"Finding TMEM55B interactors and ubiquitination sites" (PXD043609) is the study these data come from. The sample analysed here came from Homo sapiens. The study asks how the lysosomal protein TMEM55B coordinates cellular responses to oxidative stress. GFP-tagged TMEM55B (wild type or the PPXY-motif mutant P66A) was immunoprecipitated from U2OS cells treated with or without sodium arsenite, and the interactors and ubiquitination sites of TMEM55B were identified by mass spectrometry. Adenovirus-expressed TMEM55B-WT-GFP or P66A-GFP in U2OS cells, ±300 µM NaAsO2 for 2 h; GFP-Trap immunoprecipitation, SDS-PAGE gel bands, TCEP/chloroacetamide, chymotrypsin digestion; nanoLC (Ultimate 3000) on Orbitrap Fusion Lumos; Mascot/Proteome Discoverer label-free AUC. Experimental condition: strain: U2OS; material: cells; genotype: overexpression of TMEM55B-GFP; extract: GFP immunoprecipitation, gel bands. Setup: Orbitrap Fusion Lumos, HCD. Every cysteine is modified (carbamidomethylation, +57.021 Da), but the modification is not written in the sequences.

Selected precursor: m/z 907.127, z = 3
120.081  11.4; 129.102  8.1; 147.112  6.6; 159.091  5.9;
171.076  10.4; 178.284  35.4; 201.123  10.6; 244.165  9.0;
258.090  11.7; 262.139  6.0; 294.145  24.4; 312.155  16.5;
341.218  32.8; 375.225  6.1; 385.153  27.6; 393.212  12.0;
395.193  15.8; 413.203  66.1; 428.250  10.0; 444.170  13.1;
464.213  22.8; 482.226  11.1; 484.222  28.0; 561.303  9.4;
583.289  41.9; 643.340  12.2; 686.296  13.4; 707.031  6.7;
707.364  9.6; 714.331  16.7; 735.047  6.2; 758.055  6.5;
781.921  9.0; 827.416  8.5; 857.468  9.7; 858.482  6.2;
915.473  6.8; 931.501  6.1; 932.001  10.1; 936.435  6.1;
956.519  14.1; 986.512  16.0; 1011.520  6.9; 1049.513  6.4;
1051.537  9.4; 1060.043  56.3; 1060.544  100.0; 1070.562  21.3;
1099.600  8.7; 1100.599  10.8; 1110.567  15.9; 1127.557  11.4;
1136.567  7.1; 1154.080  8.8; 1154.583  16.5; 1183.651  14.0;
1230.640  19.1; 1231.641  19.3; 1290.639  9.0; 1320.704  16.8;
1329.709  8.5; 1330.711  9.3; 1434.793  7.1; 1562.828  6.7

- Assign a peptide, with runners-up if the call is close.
  (pyro)-QTVTSTPCWIELHLNGPLQWLDK
Estimated confidence: firm

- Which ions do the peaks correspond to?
  y17(2+) isotope (1060.54), b4 (413.20), y17(2+) (1060.04), b3-H2O (294.15), y9 (1070.56), y11 (1320.70), y19(2+) isotope (1154.58), b3 (312.16), y18(2+) (1110.57), b4-H2O (395.19), y8 (956.52), y10 (1183.65), internal PCWIE (686.30), internal PCW (444.17), y6-NH3(2+) (393.21), b5-H2O (482.23), y15(2+) isotope (932.00), y4 (561.30), y17-NH3(2+) (1051.54), y13(2+) (781.92), y19(2+) (1154.08), y1-H2O (129.10), y16(2+) (1011.52), y13 (1562.83), y1 (147.11), y3 (375.23), y15(2+) (931.50), y2 (262.14), imm(W) (159.09)

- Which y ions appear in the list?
  y1, y2, y3, y4, y8, y9, y10, y11, y13, y15, y16, y17, y18 and y19.